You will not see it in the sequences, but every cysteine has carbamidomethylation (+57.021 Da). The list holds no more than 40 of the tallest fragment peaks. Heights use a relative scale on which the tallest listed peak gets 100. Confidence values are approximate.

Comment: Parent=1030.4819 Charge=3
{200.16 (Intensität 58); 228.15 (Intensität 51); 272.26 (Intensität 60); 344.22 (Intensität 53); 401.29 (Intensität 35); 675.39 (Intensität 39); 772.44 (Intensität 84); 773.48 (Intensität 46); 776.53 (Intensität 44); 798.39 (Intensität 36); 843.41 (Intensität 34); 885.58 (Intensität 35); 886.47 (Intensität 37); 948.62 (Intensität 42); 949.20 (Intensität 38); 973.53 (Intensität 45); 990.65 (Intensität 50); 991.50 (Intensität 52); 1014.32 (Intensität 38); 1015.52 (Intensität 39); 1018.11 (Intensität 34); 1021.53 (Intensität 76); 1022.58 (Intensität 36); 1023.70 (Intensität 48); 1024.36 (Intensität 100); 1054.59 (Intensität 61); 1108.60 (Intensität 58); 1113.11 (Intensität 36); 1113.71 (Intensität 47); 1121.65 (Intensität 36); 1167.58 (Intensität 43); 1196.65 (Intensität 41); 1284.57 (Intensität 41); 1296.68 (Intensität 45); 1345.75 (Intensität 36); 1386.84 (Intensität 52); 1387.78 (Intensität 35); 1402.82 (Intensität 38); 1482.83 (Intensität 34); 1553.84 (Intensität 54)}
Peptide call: ISEAFEAESVDESALNLCAALAGGEHGDAR
How sure: 0.60
Precursor neutral mass: 3088.424 Da
Assigned peaks: 798.39 (y8); 1284.57 (y13); 1014.32 (y20^2); 401.29 (b4); 1054.59 (b20^2); 228.15 (y2-18)

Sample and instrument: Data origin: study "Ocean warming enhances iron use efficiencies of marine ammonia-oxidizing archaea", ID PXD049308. Sample species: Nitrosopumilus maritimus SCM1. Experimental condition: strain: SCM1; material: whole cells; medium: trace metal clean medium with 1 mM ammonia. Proteins were digested with trypsin. For these measurements the instrument was Orbitrap Fusion. The fragment scans are low resolution (about ±0.5 m/z).